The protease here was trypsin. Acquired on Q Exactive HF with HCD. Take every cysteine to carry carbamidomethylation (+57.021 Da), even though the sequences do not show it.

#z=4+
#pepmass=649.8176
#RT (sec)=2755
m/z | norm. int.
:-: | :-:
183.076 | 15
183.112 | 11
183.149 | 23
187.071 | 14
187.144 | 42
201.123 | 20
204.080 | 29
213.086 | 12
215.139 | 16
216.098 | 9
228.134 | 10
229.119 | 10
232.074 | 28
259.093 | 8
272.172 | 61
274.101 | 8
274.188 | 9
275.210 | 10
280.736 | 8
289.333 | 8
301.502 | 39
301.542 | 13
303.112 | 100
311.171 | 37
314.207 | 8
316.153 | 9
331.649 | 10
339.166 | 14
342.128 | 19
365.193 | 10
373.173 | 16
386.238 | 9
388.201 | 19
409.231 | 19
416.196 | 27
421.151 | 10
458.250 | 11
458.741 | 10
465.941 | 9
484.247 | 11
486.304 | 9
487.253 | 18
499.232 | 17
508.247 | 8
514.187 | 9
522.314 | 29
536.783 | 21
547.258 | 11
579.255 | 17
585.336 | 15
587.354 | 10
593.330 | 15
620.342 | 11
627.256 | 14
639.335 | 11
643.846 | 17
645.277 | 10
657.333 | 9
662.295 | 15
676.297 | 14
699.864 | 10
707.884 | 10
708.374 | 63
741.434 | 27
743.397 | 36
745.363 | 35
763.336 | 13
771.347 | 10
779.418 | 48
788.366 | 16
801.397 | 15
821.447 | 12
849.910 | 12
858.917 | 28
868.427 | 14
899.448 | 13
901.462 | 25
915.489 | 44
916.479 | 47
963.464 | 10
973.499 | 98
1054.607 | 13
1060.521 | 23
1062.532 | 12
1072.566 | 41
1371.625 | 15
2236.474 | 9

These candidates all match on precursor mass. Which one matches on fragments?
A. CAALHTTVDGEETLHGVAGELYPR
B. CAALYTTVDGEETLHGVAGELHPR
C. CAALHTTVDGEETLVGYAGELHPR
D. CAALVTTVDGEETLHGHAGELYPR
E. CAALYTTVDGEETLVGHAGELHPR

E
Matching the b and y ions to the spectrum gives 4 for A, 15 for B, 8 for C, 4 for D and 19 for E.

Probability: 99%
Peaks accounted for: 303.112 -> b3, 973.499 -> y9, 708.374 -> y6, 272.172 -> y2, 779.418 -> y7, 916.479 -> y8, 187.144 -> internal TL-CO, 1072.566 -> y10, 522.314 -> y4, 204.080 -> a2, 232.074 -> b2, 858.917 -> y16²⁺, 416.196 -> b4, 536.783 -> y10²⁺, 201.123 -> internal TV, 388.201 -> a4, 409.231 -> y3, 487.253 -> y9²⁺, 579.255 -> b5, 643.846 -> y12²⁺, 215.139 -> internal TL, 373.173 -> internal TVDG, 662.295 -> b6-H2O, 801.397 -> y15²⁺, 593.330 -> y11²⁺, 187.071 -> internal GE, 899.448 -> y8-NH3, 763.336 -> b7-H2O, 849.910 -> y16-H2O²⁺, 183.112 -> internal TV-H2O, 699.864 -> y13-NH3²⁺, 458.741 -> y8²⁺, 365.193 -> internal VGHA, 259.093 -> internal EE, 314.207 -> internal TLV